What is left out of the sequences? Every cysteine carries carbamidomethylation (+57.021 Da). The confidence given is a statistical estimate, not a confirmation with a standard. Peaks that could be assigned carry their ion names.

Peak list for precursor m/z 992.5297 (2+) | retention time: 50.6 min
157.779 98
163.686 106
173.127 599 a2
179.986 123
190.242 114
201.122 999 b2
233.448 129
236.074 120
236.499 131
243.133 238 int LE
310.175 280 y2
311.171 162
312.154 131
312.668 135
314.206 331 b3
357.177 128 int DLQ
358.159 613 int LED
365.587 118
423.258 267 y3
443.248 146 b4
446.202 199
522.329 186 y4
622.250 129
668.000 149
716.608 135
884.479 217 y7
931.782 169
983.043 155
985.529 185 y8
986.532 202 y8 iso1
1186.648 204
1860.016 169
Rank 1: SLLEDLQSITFNTVLYK, probability 99%
Monoisotopic mass: 1983.0565 Da
Precursor error: -5.8 ppm
Precursor neutral mass: 1983.045 Da
Stretches of unproven order: S1-L2, D5-I9, F11-T13, Y16-K17

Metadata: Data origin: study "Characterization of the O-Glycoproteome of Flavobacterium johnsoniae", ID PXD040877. Source organism: Flavobacterium johnsoniae UW101. The sample: strain: UW101; material: soluble fraction; extract: SDS-PAGE gel bands, trypsin digest. Enzyme: trypsin. Instrument: Orbitrap Fusion Lumos.